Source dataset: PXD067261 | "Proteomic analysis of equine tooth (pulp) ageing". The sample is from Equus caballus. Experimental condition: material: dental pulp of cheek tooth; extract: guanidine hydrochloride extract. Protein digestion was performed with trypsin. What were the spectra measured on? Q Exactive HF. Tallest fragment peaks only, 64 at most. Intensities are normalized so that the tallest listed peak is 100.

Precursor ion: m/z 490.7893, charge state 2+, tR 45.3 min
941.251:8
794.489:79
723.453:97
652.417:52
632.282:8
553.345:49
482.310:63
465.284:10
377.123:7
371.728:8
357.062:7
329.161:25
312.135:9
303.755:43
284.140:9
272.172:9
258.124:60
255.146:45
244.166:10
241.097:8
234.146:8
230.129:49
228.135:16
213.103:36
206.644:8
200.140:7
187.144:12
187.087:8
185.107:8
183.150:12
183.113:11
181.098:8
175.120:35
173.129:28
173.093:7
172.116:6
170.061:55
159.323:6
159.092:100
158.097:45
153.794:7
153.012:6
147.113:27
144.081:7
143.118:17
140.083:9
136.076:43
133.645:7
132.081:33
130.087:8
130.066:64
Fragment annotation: 175.120 is y1 | 272.172 is y2 | 482.310 is y4 | 553.345 is y5 | 652.417 is y6 | 723.453 is y7 | 794.489 is y8 | 258.124 is b2 | 329.161 is b3 | 255.146 is y2-NH3 | 465.284 is y4-NH3 | 230.129 is a2 | 159.092 is imm. W
Candidate: WAAVAPLPR [very high]
Calculated mass: 979.5603 Da; Matched intensity: 52%; Bonds covered: 7 of 8; Precursor neutral mass: 979.564 Da; Order not fixed by the main ion series: P6-L7